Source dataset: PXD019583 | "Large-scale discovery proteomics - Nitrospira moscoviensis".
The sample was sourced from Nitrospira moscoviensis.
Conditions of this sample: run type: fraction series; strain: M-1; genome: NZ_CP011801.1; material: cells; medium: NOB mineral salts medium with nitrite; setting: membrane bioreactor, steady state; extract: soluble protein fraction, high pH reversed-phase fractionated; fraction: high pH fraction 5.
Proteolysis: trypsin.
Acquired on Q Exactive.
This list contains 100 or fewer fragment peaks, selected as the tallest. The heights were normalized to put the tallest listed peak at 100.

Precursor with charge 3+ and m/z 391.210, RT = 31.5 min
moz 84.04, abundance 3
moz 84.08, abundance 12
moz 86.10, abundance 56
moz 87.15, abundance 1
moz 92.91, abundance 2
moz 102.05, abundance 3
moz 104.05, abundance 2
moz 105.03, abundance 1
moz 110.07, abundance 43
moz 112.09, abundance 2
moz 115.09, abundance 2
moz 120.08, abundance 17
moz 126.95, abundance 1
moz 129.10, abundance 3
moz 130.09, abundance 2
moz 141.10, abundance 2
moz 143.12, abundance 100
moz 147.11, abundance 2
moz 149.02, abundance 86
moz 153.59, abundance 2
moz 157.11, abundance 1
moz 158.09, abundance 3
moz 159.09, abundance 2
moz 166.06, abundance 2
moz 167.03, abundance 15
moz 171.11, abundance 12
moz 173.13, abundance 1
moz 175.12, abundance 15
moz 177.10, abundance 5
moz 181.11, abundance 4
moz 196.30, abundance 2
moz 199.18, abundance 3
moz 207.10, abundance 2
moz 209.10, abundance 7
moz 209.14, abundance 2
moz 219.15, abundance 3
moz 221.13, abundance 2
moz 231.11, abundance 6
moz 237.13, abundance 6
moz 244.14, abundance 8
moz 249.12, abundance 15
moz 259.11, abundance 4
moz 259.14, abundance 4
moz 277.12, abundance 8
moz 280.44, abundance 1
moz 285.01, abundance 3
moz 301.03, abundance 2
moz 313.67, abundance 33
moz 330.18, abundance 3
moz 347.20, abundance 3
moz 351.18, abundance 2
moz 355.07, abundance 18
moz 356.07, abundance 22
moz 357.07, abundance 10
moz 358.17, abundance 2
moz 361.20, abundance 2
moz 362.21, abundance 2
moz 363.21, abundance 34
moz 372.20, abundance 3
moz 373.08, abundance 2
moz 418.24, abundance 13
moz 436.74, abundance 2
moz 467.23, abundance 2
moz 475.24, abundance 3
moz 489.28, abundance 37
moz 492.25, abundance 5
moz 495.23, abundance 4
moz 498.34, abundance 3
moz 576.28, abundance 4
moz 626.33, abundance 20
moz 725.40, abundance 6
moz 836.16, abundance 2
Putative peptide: GIEFVHAAATR - 99%
Modifications: none | Molecular formula: C52H82N16O15 | Calculated monoisotopic mass: 1170.6146 Da | Bond coverage: 9 of 10 | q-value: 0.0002 | Precursor neutral mass: 1170.608 Da | Stretches of unproven order: A9-T10
Peak assignments: 175.12 y1; 347.20 y3; 418.24 y4; 489.28 y5; 626.33 y6; 313.67 y6^2+; 725.40 y7; 436.74 y8^2+; 372.20 y10^3+; 171.11 b2; 157.11 y1-18; 158.09 y1-17; 259.14 y2-17; 330.18 y3-17; 492.25 y9-18^2+; 143.12 a2; 181.11 int. HA-28; 209.10 int. HA; 209.14 int. VH-28; 237.13 int. VH; 249.12 int. EF-28; 259.11 int. EF-18; 277.12 int. EF; 351.18 int. HAAA; 84.04 imm(E-18); 86.10 imm(L/I); 102.05 imm(E); 110.07 imm(H); 112.09 imm(R-17); 120.08 imm(F)